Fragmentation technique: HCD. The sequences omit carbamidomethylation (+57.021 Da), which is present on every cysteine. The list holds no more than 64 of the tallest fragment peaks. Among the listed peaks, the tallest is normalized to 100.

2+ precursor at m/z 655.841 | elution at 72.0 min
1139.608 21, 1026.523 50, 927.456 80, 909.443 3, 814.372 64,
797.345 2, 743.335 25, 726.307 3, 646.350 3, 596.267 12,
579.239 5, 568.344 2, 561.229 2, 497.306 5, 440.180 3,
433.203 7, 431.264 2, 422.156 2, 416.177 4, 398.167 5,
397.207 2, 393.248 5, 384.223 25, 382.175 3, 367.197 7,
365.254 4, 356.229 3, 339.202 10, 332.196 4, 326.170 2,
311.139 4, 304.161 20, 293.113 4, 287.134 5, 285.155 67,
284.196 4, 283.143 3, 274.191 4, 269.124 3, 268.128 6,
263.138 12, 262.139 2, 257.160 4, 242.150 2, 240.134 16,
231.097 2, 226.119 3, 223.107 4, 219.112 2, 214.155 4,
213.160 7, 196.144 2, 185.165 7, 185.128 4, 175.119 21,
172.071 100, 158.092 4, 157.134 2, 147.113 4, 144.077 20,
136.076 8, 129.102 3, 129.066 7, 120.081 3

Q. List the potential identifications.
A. (carb)-QIVIAFYEER - 99%

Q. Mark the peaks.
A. {"172.071": "b1", "927.456": "y7", "285.155": "b2", "814.372": "y6", "1026.523": "y8", "384.223": "b3", "743.335": "y5", "1139.608": "y9", "175.119": "y1", "304.161": "y2", "144.077": "a1", "596.267": "y4", "136.076": "imm(Y)", "367.197": "b3-NH3", "433.203": "y3", "213.160": "IV internal", "185.165": "IV-CO internal", "268.128": "b2-NH3", "579.239": "y4-NH3", "287.134": "y2-NH3", "497.306": "b4", "185.128": "IA internal", "416.177": "y3-NH3", "293.113": "YE internal", "257.160": "a2", "158.092": "y1-NH3", "332.196": "IAF internal", "284.196": "VIA internal", "311.139": "FY internal", "120.081": "imm(F)", "283.143": "FY-CO internal", "726.307": "y5-NH3", "382.175": "AFY internal", "356.229": "a3", "440.180": "FYE internal", "909.443": "y7-H2O", "422.156": "YEE internal", "157.134": "IA-CO internal", "219.112": "AF internal", "568.344": "b5", "797.345": "y6-NH3", "431.264": "VIAF internal"}

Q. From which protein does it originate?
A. Chromobox protein homolog 3 (CBX3, Q13185), residues 162 to 171 (shared; other genes: 1).

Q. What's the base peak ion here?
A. The identity of the m/z 172.071 peak is b1: the first residue (Q), charge 1+.